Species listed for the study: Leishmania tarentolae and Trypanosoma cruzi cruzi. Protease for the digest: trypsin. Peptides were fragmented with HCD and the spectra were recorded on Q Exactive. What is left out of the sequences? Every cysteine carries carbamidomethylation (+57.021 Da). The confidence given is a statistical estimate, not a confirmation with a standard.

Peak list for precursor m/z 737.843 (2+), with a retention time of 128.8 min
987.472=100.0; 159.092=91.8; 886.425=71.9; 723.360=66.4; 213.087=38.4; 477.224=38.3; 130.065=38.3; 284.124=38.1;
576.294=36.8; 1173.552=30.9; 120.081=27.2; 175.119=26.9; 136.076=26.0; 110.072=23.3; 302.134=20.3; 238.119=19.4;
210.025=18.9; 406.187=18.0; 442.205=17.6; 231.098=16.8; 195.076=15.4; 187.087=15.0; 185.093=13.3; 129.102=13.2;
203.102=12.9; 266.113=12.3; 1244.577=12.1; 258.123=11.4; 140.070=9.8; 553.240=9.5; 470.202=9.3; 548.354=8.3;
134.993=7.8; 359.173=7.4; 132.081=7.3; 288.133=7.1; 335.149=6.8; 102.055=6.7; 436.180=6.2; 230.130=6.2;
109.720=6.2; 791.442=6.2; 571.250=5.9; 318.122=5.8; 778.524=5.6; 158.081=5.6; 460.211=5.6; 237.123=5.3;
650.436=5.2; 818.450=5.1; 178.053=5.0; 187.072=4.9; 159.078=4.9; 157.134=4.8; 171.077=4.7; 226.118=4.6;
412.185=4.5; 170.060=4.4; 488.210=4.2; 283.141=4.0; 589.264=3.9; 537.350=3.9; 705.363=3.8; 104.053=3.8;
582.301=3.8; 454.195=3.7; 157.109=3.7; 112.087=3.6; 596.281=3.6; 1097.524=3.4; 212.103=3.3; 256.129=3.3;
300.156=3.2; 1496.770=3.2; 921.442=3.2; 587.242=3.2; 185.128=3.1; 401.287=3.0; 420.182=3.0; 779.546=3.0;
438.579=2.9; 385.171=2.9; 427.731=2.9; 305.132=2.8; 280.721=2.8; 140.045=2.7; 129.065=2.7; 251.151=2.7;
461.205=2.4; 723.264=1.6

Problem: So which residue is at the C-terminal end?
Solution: That is arginine (R).

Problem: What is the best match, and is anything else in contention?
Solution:
- ETAWTYFVAACR: confident, 99%

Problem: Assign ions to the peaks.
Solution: 102.055 is a1, 112.087 is Imm-R-NH3, 120.081 is Imm-F, 136.076 is Imm-Y, 157.109 is y1-H2O, 159.092 is Imm-W, 175.119 is y1, 203.102 is a2, 213.087 is b2-H2O, 230.130 is internal-AW-CO, 231.098 is b2, 258.123 is internal-AW, 284.124 is b3-H2O, 288.133 is internal-WT, 302.134 is b3, 318.122 is y2-NH3, 335.149 is y2, 359.173 is internal-TAW, 406.187 is y3, 412.185 is internal-TYF, 470.202 is b4-H2O, 477.224 is y4, 488.210 is b4, 571.250 is b5-H2O, 576.294 is y5, 589.264 is b5, 723.360 is y6, 886.425 is y7, 987.472 is y8, 1173.552 is y9, 1244.577 is y10

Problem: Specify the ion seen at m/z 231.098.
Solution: At m/z 231.098 the ion is b2, which denotes the first 2 residues (ET), charge 1+.